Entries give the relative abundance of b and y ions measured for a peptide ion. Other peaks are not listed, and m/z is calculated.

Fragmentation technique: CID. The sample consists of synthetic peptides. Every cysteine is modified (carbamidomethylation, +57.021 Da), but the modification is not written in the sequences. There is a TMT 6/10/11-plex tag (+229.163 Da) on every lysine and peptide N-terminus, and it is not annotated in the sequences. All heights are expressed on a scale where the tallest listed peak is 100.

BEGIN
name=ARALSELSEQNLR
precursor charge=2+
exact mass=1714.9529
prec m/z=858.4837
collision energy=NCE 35
(288.203 : 3) y2+
(301.207 : 3) b1+
(402.246 : 3) y3+
(429.256 : 3) b6++
(457.308 : 14) b2+
(485.798 : 4) b7++
(494.757 : 4) y8++
(528.346 : 6) b3+
(529.314 : 10) b8++
(530.305 : 57) y4+
(593.835 : 11) b9++
(594.815 : 2) y10++
(630.333 : 1) y11++
(641.430 : 13) b4+
(657.864 : 29) b10++
(659.347 : 8) y5+
(708.384 : 8) y12++
(714.886 : 100) b11++
(728.462 : 11) b5+
(746.379 : 14) y6+
(771.428 : 47) b12++
(970.588 : 17) b7+
(988.506 : 8) y8+
(1057.620 : 13) b8+
(1075.538 : 18) y9+
(1186.663 : 56) b9+
(1188.622 : 15) y10+
(1259.659 : 38) y11+
(1314.721 : 13) b10+
(1428.764 : 13) b11+
(1541.849 : 28) b12+
END

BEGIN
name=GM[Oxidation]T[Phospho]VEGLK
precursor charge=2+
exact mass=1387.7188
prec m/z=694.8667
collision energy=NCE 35
(287.192 : 3) b1+
(376.276 : 23) y1+
(387.750 : 2) y5++
(434.227 : 5) b2+
(489.360 : 7) y2+
(546.381 : 56) y3+
(551.774 : 5) y7++
(615.241 : 20) b3+
(675.424 : 45) y4+
(714.310 : 1) b4+
(774.492 : 100) y5+
(843.352 : 29) b5+
(900.374 : 4) b6+
(955.506 : 2) y6+
(1013.458 : 12) b7+
END

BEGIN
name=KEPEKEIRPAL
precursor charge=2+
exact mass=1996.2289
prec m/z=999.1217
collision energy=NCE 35
(456.293 : 7) y4+
(528.342 : 1) y7++
(569.377 : 41) y5+
(587.428 : 29) b1+
(641.390 : 9) y9++
(650.416 : 2) b5++
(698.420 : 3) y6+
(705.911 : 2) y10++
(714.937 : 10) b6++
(716.471 : 54) b2+
(771.479 : 13) b7++
(813.523 : 1) b3+
(849.529 : 85) b8++
(898.056 : 2) b9++
(933.574 : 13) b10++
(942.566 : 100) b4+
(1055.677 : 33) y7+
(1184.720 : 2) y8+
(1281.773 : 75) y9+
(1299.824 : 7) b5+
(1410.815 : 21) y10+
(1428.867 : 40) b6+
(1541.951 : 5) b7+
END

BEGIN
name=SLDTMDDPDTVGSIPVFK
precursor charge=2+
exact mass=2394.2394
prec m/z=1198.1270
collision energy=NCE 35
(376.276 : 4) y1+
(430.286 : 2) b2+
(523.344 : 11) y2+
(545.313 : 19) b3+
(622.413 : 2) y3+
(646.361 : 4) b4+
(719.465 : 64) y4+
(777.401 : 4) b5+
(832.549 : 5) y5+
(892.428 : 36) b6+
(919.581 : 3) y6+
(976.603 : 21) y7+
(1007.455 : 100) b7+
(1075.671 : 4) y8+
(1104.508 : 1) b8+
(1176.719 : 17) y9+
(1219.535 : 14) b9+
(1291.746 : 2) y10+
(1320.583 : 3) b10+
(1388.799 : 61) y11+
(1419.651 : 9) b11+
(1476.673 : 2) b12+
(1503.826 : 15) y12+
(1563.705 : 4) b13+
(1618.853 : 3) y13+
(1676.789 : 10) b14+
(1850.941 : 5) y15+
(1872.910 : 2) b16+
END

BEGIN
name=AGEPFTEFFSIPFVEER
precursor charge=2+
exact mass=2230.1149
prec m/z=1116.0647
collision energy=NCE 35
(358.229 : 9) b2+
(433.204 : 3) y3+
(487.271 : 65) b3+
(488.759 : 8) y8++
(532.273 : 3) y4+
(584.324 : 6) b4+
(679.341 : 3) y5+
(731.393 : 14) b5+
(776.394 : 89) y6+
(832.440 : 10) b6+
(872.933 : 2) y14++
(889.478 : 14) y7+
(961.483 : 41) b7+
(965.965 : 1) y16++
(976.510 : 29) y8+
(1123.578 : 23) y9+
(1255.620 : 25) b9+
(1270.647 : 46) y10+
(1342.652 : 33) b10+
(1399.689 : 18) y11+
(1455.736 : 31) b11+
(1500.737 : 21) y12+
(1552.788 : 1) b12+
(1647.805 : 5) y13+
(1699.857 : 3) b13+
(1744.858 : 100) y14+
(1798.925 : 3) b14+
(1873.901 : 3) y15+
(1927.968 : 6) b15+
(1930.922 : 13) y16+
END

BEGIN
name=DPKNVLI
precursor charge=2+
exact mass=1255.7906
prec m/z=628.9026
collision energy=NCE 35
(344.254 : 3) y3+
(345.197 : 47) b1+
(442.250 : 10) b2+
(456.808 : 1) y6++
(457.279 : 8) b4++
(458.297 : 28) y4+
(506.813 : 78) b5++
(563.355 : 100) b6++
(799.508 : 1) b3+
(912.608 : 20) y6+
(913.551 : 69) b4+
END